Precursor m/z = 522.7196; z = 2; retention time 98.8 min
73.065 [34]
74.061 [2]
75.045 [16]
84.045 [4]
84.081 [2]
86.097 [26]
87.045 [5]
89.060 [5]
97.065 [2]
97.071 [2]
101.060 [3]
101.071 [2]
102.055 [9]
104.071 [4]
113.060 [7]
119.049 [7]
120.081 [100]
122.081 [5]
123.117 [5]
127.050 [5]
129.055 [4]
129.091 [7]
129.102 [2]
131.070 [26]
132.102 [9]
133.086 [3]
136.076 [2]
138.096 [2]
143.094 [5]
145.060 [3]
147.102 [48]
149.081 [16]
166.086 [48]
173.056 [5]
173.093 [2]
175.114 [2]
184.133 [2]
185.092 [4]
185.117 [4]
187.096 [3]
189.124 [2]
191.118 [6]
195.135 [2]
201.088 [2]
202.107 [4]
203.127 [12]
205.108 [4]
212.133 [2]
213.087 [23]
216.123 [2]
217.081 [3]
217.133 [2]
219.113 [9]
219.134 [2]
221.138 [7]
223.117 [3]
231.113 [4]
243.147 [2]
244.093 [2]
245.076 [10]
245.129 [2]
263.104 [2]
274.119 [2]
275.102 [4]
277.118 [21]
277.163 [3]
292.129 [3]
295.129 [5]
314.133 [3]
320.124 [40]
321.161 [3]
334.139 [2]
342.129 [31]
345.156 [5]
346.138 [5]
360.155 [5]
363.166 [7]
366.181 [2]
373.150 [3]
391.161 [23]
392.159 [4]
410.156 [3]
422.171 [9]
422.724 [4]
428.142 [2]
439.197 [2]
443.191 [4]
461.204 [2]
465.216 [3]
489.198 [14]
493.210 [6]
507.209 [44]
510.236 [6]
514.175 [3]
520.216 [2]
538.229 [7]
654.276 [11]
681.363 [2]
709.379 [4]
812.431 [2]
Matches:
#1 GDFAFPDEF (prob. 0.99)
Monoisotopic mass: 1043.4236 Da
Neutral mass: 1043.425 Da
Peaks accounted for:
120.08 → imm F
166.09 → y1
507.21 → y4
320.12 → b3
342.13 → internal-PDE
391.16 → b4
277.12 → y2-H2O
489.20 → y4-H2O
654.28 → y5
102.06 → imm E
538.23 → b5
363.17 → a4
510.24 → a5
295.13 → y2
173.06 → b2
360.16 → internal-FPD
84.05 → imm E-H2O
410.16 → y3
145.06 → a2
373.15 → b4-H2O
292.13 → a3
366.18 → internal-FAF
520.22 → b5-H2O
334.14 → internal-DFA

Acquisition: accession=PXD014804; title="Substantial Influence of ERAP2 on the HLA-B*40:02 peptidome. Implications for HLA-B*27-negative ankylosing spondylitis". Source organism: Homo sapiens. Recorded for this sample: strain: HMy2.C1R transfected with HLA-B*40:02; material: B lymphoblastoid cells; extract: HLA class I-bound peptides (W6/32 immunoaffinity, acid elution). A protease was not used on the sample before the peptides were measured. Data were collected with HCD fragmentation on Q Exactive.